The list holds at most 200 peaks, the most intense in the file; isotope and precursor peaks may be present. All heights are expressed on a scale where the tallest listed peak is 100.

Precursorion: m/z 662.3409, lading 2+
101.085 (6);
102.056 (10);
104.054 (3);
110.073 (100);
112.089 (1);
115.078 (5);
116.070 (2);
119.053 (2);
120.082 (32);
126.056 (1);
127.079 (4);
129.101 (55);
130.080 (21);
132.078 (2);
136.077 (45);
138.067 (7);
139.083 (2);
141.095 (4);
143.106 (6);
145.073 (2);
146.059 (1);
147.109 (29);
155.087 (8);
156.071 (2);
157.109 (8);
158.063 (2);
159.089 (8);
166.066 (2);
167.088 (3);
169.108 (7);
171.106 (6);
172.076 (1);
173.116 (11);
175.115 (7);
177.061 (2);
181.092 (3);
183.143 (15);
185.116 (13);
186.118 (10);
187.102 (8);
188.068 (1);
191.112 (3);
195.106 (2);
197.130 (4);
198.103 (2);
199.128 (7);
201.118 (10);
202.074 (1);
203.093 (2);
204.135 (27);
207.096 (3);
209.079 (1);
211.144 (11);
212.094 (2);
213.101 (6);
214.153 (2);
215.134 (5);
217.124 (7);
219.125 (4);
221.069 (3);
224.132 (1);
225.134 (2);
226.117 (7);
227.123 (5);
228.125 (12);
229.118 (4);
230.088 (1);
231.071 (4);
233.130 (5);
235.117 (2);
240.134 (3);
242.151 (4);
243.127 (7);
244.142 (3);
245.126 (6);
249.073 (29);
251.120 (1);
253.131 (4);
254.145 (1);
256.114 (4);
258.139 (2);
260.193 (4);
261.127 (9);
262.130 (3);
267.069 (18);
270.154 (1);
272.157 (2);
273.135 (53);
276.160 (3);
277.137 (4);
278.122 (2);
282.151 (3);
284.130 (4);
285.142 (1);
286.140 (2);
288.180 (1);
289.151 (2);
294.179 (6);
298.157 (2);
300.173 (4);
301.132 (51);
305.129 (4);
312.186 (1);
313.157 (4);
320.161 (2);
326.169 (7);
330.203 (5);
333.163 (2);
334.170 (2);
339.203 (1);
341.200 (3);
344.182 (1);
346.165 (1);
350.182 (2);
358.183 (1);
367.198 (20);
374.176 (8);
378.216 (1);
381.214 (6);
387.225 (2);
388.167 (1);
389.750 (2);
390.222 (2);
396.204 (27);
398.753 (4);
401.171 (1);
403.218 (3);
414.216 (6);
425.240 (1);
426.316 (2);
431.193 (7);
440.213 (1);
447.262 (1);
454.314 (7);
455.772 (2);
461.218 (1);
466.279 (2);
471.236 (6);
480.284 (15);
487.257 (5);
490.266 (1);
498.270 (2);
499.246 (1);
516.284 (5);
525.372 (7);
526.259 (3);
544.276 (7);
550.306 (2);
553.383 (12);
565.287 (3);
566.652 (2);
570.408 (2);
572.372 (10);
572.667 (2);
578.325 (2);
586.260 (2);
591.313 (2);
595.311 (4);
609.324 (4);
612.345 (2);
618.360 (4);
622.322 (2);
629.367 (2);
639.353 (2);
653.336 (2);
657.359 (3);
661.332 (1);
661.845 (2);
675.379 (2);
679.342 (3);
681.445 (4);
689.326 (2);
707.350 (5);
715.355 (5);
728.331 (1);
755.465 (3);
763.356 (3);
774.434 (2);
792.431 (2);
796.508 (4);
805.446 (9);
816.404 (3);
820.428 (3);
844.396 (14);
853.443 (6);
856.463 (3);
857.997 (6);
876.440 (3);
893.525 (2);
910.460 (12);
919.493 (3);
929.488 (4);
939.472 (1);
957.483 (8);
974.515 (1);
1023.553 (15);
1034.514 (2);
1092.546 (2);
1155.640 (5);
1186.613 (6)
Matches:
1) HYLGPFELYGK, very high
Theoretical neutral mass: 1322.6659 Da
Matched intensity: 43%
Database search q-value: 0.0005
Observed mass: 1322.667 Da
Order not shown by the fragments: P5-F6, G10-K11
What each peak is: 204.14 y2; 367.20 y3; 480.28 y4; 609.32 y5; 853.44 y7; 910.46 y8; 1023.55 y9; 1186.61 y10; 301.13 b2; 414.22 b3; 471.24 b4; 715.36 b6; 358.18 b6^2; 844.40 b7; 957.48 b8; 129.10 y1-H2O; 591.31 y5-H2O; 396.20 b3-H2O; 939.47 b8-H2O; 273.14 a2; 816.40 a7; 929.49 a8; 653.34 precursor-H2O^2; 431.19 GPFE internal; 487.26 PFEL internal; 102.06 immonium E; 110.07 immonium H; 120.08 immonium F; 136.08 immonium Y

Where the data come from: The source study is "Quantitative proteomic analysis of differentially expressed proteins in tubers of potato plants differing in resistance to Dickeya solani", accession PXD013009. The specimen is from Solanum tuberosum. Sample details: material: tuber tissue. Proteins were subjected to digestion with trypsin. Analysis was carried out on Q Exactive.